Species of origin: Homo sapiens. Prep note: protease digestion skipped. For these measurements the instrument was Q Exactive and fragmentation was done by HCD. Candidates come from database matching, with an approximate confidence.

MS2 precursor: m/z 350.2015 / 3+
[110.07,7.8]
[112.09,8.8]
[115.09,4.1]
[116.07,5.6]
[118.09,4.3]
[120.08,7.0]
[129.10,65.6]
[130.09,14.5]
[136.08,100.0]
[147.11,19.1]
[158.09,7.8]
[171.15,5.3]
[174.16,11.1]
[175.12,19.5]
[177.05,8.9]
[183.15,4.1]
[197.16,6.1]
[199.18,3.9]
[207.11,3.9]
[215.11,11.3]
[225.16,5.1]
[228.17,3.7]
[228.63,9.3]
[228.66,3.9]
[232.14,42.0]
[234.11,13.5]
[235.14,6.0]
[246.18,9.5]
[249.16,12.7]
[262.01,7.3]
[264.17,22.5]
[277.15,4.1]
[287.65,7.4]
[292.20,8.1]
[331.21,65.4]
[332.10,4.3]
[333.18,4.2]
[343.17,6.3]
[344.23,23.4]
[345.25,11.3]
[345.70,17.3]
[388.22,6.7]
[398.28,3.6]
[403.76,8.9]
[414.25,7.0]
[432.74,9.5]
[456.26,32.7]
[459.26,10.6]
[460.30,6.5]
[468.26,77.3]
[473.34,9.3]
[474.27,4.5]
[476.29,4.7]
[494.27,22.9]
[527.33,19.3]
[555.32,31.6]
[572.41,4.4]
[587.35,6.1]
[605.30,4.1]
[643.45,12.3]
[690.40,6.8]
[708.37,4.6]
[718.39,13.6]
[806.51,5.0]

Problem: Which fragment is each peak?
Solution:
* 175.12 = y1 +R
* 232.14 = y2 +G
* 331.21 = y3 +V
* 494.27 = y4 +Y
* 708.37 = y6 +DV
* 432.74 = y7++ +R
* 468.26 = y8++ +A
* 456.26 = b4
* 228.63 = b4++
* 555.32 = b5 +V
* 718.39 = b6 +Y
* 158.09 = y1-NH3
* 215.11 = y2-NH3
* 527.33 = a5
* 690.40 = a6
* 343.17 = internal ARD
* 112.09 = immonium R-NH3
* 136.08 = immonium Y

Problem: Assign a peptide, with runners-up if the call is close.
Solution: LARDVYVGR
Estimated confidence: confident
Alternatives: none close
Further peaks fit a co-eluting peptide: KLYAVKVVK, 3+, precursor 349.90. Ions: y1 147.11, y2 246.18, y3 345.25, y4 473.34, b4 476.29, y5 572.41, y6 643.45, y7 806.51